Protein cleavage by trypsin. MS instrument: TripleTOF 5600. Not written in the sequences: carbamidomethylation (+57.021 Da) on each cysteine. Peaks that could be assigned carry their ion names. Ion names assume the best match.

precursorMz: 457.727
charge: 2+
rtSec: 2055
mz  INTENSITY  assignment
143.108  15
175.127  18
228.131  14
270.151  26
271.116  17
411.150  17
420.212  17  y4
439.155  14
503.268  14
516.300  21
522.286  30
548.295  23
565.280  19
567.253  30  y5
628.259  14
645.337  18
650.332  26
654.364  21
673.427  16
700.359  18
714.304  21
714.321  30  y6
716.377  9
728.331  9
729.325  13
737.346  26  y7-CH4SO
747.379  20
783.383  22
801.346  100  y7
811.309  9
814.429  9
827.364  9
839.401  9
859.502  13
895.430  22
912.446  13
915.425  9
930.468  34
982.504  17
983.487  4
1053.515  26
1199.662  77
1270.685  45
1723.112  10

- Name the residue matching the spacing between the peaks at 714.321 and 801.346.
  The residue matching the gap of 87.025 is serine (S), residue mass 87.032.

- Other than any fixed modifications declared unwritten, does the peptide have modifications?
  Yes. Present: oxidation on M4.

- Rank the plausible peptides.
  LSFM[+15.9949]SEGK
Confidence in the match: 98%